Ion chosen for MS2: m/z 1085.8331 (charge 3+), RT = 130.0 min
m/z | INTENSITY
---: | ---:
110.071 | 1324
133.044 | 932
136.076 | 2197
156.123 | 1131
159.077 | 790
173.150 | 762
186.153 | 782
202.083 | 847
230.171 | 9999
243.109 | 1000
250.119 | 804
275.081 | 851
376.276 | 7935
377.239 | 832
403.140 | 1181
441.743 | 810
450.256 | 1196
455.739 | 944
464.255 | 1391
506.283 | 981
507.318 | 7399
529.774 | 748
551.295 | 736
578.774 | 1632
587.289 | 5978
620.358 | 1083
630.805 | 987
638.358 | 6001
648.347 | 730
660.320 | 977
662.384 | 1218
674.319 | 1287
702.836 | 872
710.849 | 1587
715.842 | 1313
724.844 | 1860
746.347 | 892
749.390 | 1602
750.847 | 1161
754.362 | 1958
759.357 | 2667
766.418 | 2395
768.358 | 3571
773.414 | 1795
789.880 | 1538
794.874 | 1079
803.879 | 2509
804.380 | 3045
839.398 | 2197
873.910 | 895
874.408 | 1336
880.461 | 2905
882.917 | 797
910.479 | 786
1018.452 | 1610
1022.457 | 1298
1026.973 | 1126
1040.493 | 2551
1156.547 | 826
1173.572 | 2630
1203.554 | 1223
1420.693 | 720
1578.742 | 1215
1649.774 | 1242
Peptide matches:
* (+229.16)-FERQHMDSSTSAASSSNYC(+57.02)NQMMK(+229.16) (confidence 99%)
Modified residues: a TMT 6/10/11-plex tag on the N-terminus, carbamidomethylation on C19 and a TMT 6/10/11-plex tag on K24; Mass error: +4.8 ppm; Share of listed intensity explained: 82%; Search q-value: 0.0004; Protein: Ribonuclease pancreatic (RNASE1, P61823); Neutral mass: 3254.477 Da; Residues the ladder does not order: Q4-H5, S15-N17
Explained peaks:
  110.07 imm. H
  133.04 imm. C(cam)
  136.08 imm. Y
  159.08 int SA
  202.08 int SN
  230.17 whole tag
  243.11 int NQ
  275.08 int C(+57.02)N
  376.28 y1
  377.24 b1
  403.14 int C(+57.02)NQ
  455.74 b5-NH3++
  464.26 b5++
  506.28 b2
  507.32 y2
  529.77 b6++
  578.77 b7-NH3++
  587.29 b7++
  630.81 b8++
  638.36 y3
  662.38 b3
  674.32 b9++
  715.84 b10-H2O++
  724.84 b10++
  749.39 y4-NH3
  759.36 b11-H2O++
  766.42 y4
  768.36 b11++
  773.41 b4-NH3
  794.87 b12-H2O++
  803.88 b12++
  804.38 b12++ iso1
  839.40 b13++
  873.91 b14-H2O++
  874.41 b14-NH3++
  880.46 y5
  882.92 b14++
  910.48 b5-NH3
  1018.45 b17-NH3++
  1026.97 b17++
  1040.49 y6
  1156.55 b7-NH3
  1173.57 b7
  1203.55 y7

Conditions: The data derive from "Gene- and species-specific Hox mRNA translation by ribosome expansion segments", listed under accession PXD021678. The sample material stems from Mus musculus. Sample conditions: strain: C3H/10T1/2; material: cell lysate; extract: 4xS1m aptamer RNA pulldown, RNase A eluate. Protease: trypsin. Setup: LTQ Orbitrap Elite, HCD.